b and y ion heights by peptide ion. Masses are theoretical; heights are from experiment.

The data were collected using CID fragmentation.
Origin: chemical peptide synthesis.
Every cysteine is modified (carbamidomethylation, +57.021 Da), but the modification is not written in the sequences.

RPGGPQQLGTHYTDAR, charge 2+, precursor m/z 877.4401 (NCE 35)
246.156 / 8 <y2>
254.161 / 5 <b2>
311.183 / 1 <b3>
361.183 / 1 <y3>
368.204 / 1 <b4>
446.243 / 1 <b9 2+>
462.231 / 1 <y4>
465.257 / 1 <b5>
517.257 / 1 <y9 2+>
565.297 / 6 <b11 2+>
581.286 / 4 <y10 2+>
593.315 / 3 <b6>
625.294 / 2 <y5>
645.315 / 1 <y11 2+>
646.828 / 4 <b12 2+>
697.352 / 9 <b13 2+>
721.374 / 8 <b7>
722.352 / 5 <y13 2+>
750.863 / 5 <y14 2+>
754.866 / 14 <b14 2+>
762.353 / 8 <y6>
790.384 / 12 <b15 2+>
799.390 / 7 <y15 2+>
834.458 / 14 <b8>
863.401 / 5 <y7>
891.480 / 2 <b9>
920.422 / 3 <y8>
992.527 / 4 <b10>
1033.506 / 4 <y9>
1129.586 / 7 <b11>
1161.565 / 1 <y10>
1289.623 / 1 <y11>
1292.649 / 2 <b12>
1386.676 / 1 <y12>
1393.697 / 2 <b13>
1443.698 / 1 <y13>
1500.719 / 15 <y14>
1508.724 / 100 <b14>
1579.761 / 4 <b15>
1597.772 / 4 <y15>

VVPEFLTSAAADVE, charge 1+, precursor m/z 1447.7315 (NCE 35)
433.193 / 1 <y4>
504.230 / 1 <y5>
572.308 / 1 <b5>
575.267 / 1 <y6>
662.299 / 1 <y7>
685.392 / 2 <b6>
763.347 / 2 <y8>
786.440 / 3 <b7>
873.472 / 4 <b8>
876.431 / 2 <y9>
944.509 / 14 <b9>
1015.546 / 25 <b10>
1023.499 / 2 <y10>
1086.583 / 31 <b11>
1152.542 / 1 <y11>
1201.610 / 46 <b12>
1249.595 / 36 <y12>
1300.678 / 100 <b13>
1348.663 / 1 <y13>

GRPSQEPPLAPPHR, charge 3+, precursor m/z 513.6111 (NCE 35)
156.095 / 1 <b3 2+>
175.119 / 2 <y1>
205.119 / 1 <y3 2+>
214.130 / 1 <b2>
253.645 / 10 <y4 2+>
263.640 / 1 <b5 2+>
289.164 / 3 <y5 2+>
311.183 / 1 <b3>
312.178 / 1 <y2>
328.162 / 4 <b6 2+>
345.706 / 1 <y6 2+>
376.688 / 13 <b7 2+>
394.232 / 5 <y7 2+>
398.215 / 1 <b4>
409.231 / 5 <y3>
425.214 / 10 <b8 2+>
442.759 / 100 <y8 2+>
481.756 / 16 <b9 2+>
506.283 / 41 <y4>
507.280 / 14 <y9 2+>
517.275 / 1 <b10 2+>
526.273 / 4 <b5>
565.801 / 3 <b11 2+>
571.309 / 1 <y10 2+>
577.320 / 14 <y5>
614.328 / 1 <b12 2+>
614.825 / 1 <y11 2+>
655.316 / 44 <b6>
663.352 / 3 <y12 2+>
682.857 / 2 <b13 2+>
690.405 / 4 <y6>
741.402 / 1 <y13 2+>
752.369 / 3 <b7>
787.457 / 11 <y7>
849.421 / 1 <b8>
884.510 / 2 <y8>
962.505 / 2 <b9>
1013.553 / 1 <y9>
1033.542 / 5 <b10>
1141.611 / 1 <y10>

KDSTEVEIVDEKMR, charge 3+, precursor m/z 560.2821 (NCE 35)
166.084 / 1 <b3 2+>
175.119 / 14 <y1>
217.631 / 2 <y3 2+>
244.129 / 6 <b2>
281.129 / 1 <b5 2+>
282.152 / 5 <y4 2+>
306.159 / 5 <y2>
331.161 / 2 <b3>
339.666 / 18 <y5 2+>
389.200 / 11 <y6 2+>
395.185 / 4 <b7 2+>
432.209 / 4 <b4>
434.254 / 5 <y3>
451.727 / 11 <b8 2+>
501.261 / 19 <b9 2+>
510.263 / 9 <y8 2+>
559.797 / 2 <y9 2+>
563.297 / 2 <y4>
623.296 / 4 <b11 2+>
624.319 / 8 <y10 2+>
660.320 / 11 <b6>
678.324 / 44 <y5>
687.343 / 9 <b12 2+>
718.359 / 36 <y12 2+>
775.872 / 100 <y13 2+>
789.362 / 12 <b7>
890.476 / 4 <y7>
902.447 / 10 <b8>
1001.515 / 3 <b9>
1019.519 / 5 <y8>
1116.542 / 3 <b10>
1118.587 / 2 <y9>
1245.584 / 1 <b11>

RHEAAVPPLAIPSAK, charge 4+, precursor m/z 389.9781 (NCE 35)
147.113 / 1 <y1>
147.587 / 1 <b2 2+>
153.095 / 1 <y3 2+>
201.621 / 13 <y4 2+>
212.109 / 1 <b3 2+>
218.150 / 1 <y2>
222.122 / 1 <b6 3+>
247.627 / 1 <b4 2+>
254.473 / 13 <b7 3+>
258.163 / 7 <y5 2+>
283.146 / 1 <b5 2+>
286.824 / 59 <b8 3+>
293.682 / 4 <y6 2+>
294.167 / 4 <b2>
305.182 / 1 <y3>
324.519 / 19 <b9 3+>
332.680 / 12 <b6 2+>
348.198 / 54 <b10 3+>
381.206 / 39 <b7 2+>
385.893 / 1 <b11 3+>
398.750 / 1 <y8 2+>
402.235 / 82 <y4>
418.244 / 1 <b12 3+>
423.210 / 1 <b3>
429.733 / 22 <b8 2+>
447.254 / 1 <b13 3+>
447.276 / 1 <y9 2+>
467.601 / 1 <y14 3+>
470.933 / 1 <b14 3+>
486.275 / 35 <b9 2+>
515.319 / 14 <y5>
521.793 / 100 <b10 2+>
532.329 / 1 <y11 2+>
567.848 / 1 <y12 2+>
578.335 / 9 <b11 2+>
586.356 / 46 <y6>
664.353 / 9 <b6>
699.440 / 3 <y7>
700.898 / 1 <y14 2+>
761.405 / 1 <b7>
796.493 / 1 <y8>
1042.579 / 1 <b10>

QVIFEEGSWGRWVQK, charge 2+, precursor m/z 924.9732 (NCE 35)
275.171 / 6 <y2>
341.218 / 19 <b3>
374.240 / 11 <y3>
480.264 / 3 <y7 2+>
488.287 / 6 <b4>
552.291 / 14 <y9 2+>
560.319 / 24 <y4>
616.812 / 30 <y10 2+>
617.329 / 30 <b5>
645.317 / 22 <b11 2+>
681.333 / 15 <y11 2+>
716.420 / 17 <y5>
738.357 / 17 <b12 2+>
746.372 / 17 <b6>
754.868 / 66 <y12 2+>
773.442 / 70 <y6>
787.891 / 8 <b13 2+>
803.393 / 11 <b7>
811.410 / 91 <y13 2+>
851.920 / 55 <b14 2+>
860.944 / 17 <y14 2+>
890.425 / 12 <b8>
959.521 / 44 <y7>
1046.553 / 26 <y8>
1076.505 / 5 <b9>
1103.574 / 100 <y9>
1133.526 / 2 <b10>
1232.617 / 55 <y10>
1289.627 / 26 <b11>
1361.660 / 32 <y11>
1475.707 / 24 <b12>
1508.728 / 39 <y12>
1574.775 / 63 <b13>
1621.812 / 15 <y13>
1702.834 / 9 <b14>
1720.881 / 1 <y14>

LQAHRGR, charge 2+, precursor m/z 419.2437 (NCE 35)
175.119 / 65 <y1>
232.140 / 48 <y2>
242.150 / 100 <b2>
263.154 / 31 <y4 2+>
298.672 / 89 <y5 2+>
313.187 / 33 <b3>
332.188 / 29 <b6 2+>
362.702 / 66 <y6 2+>
388.242 / 51 <y3>
450.246 / 12 <b4>
525.300 / 31 <y4>
596.338 / 70 <y5>
606.347 / 23 <b5>
663.369 / 33 <b6>
724.396 / 10 <y6>

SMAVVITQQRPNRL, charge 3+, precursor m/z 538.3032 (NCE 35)
219.080 / 7 <b2>
250.153 / 1 <y4 2+>
288.203 / 1 <y2>
290.117 / 8 <b3>
328.204 / 2 <y5 2+>
389.185 / 11 <b4>
392.233 / 5 <y6 2+>
402.246 / 1 <y3>
456.262 / 8 <y7 2+>
488.254 / 9 <b5>
499.299 / 3 <y4>
506.786 / 15 <y8 2+>
557.805 / 3 <b10 2+>
563.328 / 30 <y9 2+>
601.338 / 3 <b6>
606.332 / 1 <b11 2+>
612.862 / 43 <y10 2+>
655.400 / 1 <y5>
662.396 / 16 <y11 2+>
663.353 / 17 <b12 2+>
697.915 / 100 <y12 2+>
702.385 / 2 <b7>
741.404 / 4 <b13 2+>
763.435 / 1 <y13 2+>
830.444 / 2 <b8>
911.517 / 1 <y7>
958.503 / 1 <b9>

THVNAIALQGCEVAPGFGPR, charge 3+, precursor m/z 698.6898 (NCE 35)
226.616 / 1 <b4 2+>
239.114 / 1 <b2>
262.135 / 1 <b5 2+>
267.145 / 1 <y5 2+>
272.172 / 1 <y2>
315.672 / 15 <y6 2+>
329.193 / 10 <y3>
338.182 / 1 <b3>
351.190 / 3 <y7 2+>
354.195 / 1 <b7 2+>
400.724 / 1 <y8 2+>
410.737 / 4 <b8 2+>
452.225 / 1 <b4>
465.246 / 1 <y9 2+>
474.767 / 1 <b9 2+>
476.262 / 4 <y4>
523.262 / 2 <b5>
533.283 / 8 <y5>
545.261 / 5 <y10 2+>
583.293 / 7 <b11 2+>
630.336 / 100 <y6>
636.346 / 13 <b6>
637.801 / 12 <y12 2+>
647.814 / 19 <b12 2+>
697.348 / 1 <b13 2+>
701.373 / 2 <y7>
707.383 / 10 <b7>
729.862 / 7 <y14 2+>
800.441 / 25 <y8>
809.904 / 2 <b16 2+>
820.468 / 13 <b8>
821.922 / 6 <y16 2+>
878.944 / 1 <y17 2+>
911.949 / 3 <b18 2+>
928.478 / 1 <y18 2+>
929.484 / 11 <y9>
948.526 / 13 <b9>
1005.548 / 4 <b10>
1089.515 / 3 <y10>
1146.536 / 8 <y11>
1165.578 / 1 <b11>
1274.595 / 1 <y12>
1294.621 / 1 <b12>
1387.679 / 1 <y13>
1393.689 / 1 <b13>
1458.716 / 1 <y14>
1464.726 / 5 <b14>

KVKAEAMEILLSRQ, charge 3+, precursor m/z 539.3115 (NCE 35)
214.155 / 1 <b4 2+>
228.171 / 2 <b2>
252.150 / 1 <y4 2+>
303.178 / 10 <y2>
308.692 / 4 <y5 2+>
314.195 / 1 <b6 2+>
356.266 / 2 <b3>
365.235 / 5 <y6 2+>
379.715 / 3 <b7 2+>
390.210 / 46 <y3>
427.303 / 3 <b4>
429.756 / 1 <y7 2+>
444.236 / 11 <b8 2+>
495.276 / 2 <y8 2+>
503.294 / 70 <y4>
530.795 / 7 <y9 2+>
556.345 / 4 <b5>
557.320 / 35 <b10 2+>
595.316 / 1 <y10 2+>
613.862 / 50 <b11 2+>
616.378 / 38 <y5>
627.382 / 4 <b6>
657.378 / 16 <b12 2+>
694.882 / 2 <y12 2+>
729.462 / 10 <y6>
735.429 / 100 <b13 2+>
744.416 / 7 <y13 2+>
758.423 / 6 <b7>
858.504 / 2 <y7>
887.466 / 8 <b8>
989.545 / 1 <y8>
1000.550 / 6 <b9>
1060.582 / 1 <y9>
1113.634 / 1 <b10>
1226.718 / 1 <b11>
1260.662 / 1 <y11>

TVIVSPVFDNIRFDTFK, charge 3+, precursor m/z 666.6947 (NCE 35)
201.123 / 3 <b2>
294.181 / 1 <y2>
314.207 / 3 <b3>
329.166 / 1 <y5 2+>
395.229 / 1 <y3>
407.216 / 1 <y6 2+>
413.276 / 2 <b4>
463.758 / 1 <y7 2+>
500.308 / 1 <b5>
510.256 / 1 <y4>
520.780 / 1 <y8 2+>
578.293 / 1 <y9 2+>
597.361 / 1 <b6>
651.828 / 1 <y10 2+>
657.324 / 1 <y5>
671.380 / 1 <b12 2+>
696.429 / 1 <b7>
701.362 / 1 <y11 2+>
744.914 / 1 <b13 2+>
749.888 / 12 <y12 2+>
793.404 / 31 <y13 2+>
802.428 / 1 <b14 2+>
842.938 / 32 <y14 2+>
843.497 / 32 <b8>
852.951 / 1 <b15 2+>
899.480 / 100 <y15 2+>
926.486 / 1 <b16 2+>
926.509 / 1 <y7>
949.015 / 1 <y16 2+>
958.524 / 1 <b9>
1040.552 / 1 <y8>
1072.567 / 1 <b10>
1185.651 / 1 <b11>
1302.648 / 1 <y10>
1585.801 / 1 <y13>

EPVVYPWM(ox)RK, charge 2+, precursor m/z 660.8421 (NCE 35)
227.103 / 1 <b2>
303.214 / 4 <y2>
326.171 / 5 <b3>
367.194 / 6 <y5 2+>
425.239 / 9 <b4>
448.726 / 19 <y6 2+>
450.249 / 5 <y3>
498.260 / 14 <y7 2+>
547.794 / 12 <y8 2+>
588.303 / 17 <b5>
596.321 / 95 <y9 2+>
636.329 / 4 <y4>
685.356 / 1 <b6>
733.381 / 100 <y5>
871.435 / 1 <b7>
896.445 / 54 <y6>
995.513 / 15 <y7>
1018.470 / 1 <b8>
1094.582 / 3 <y8>
1174.571 / 3 <b9>
1191.634 / 1 <y9>

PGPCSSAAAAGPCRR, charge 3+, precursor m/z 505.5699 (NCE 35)
155.081 / 3 <b2>
166.114 / 1 <y2 2+>
175.119 / 1 <y1>
246.129 / 1 <y3 2+>
252.134 / 1 <b3>
294.655 / 1 <y4 2+>
323.166 / 1 <y5 2+>
331.220 / 1 <y2>
358.685 / 2 <y6 2+>
394.203 / 1 <y7 2+>
412.165 / 4 <b4>
429.722 / 2 <y8 2+>
465.240 / 5 <y9 2+>
491.251 / 3 <y3>
499.197 / 15 <b5>
508.756 / 2 <y10 2+>
552.272 / 40 <y11 2+>
586.229 / 1 <b6>
588.303 / 1 <y4>
632.288 / 33 <y12 2+>
645.325 / 1 <y5>
657.266 / 4 <b7>
670.795 / 3 <b14 2+>
680.814 / 89 <y13 2+>
709.325 / 100 <y14 2+>
716.362 / 1 <y6>
728.303 / 2 <b8>
787.399 / 1 <y7>
799.340 / 2 <b9>
870.377 / 1 <b10>
927.399 / 1 <b11>
929.473 / 1 <y9>
1184.482 / 1 <b13>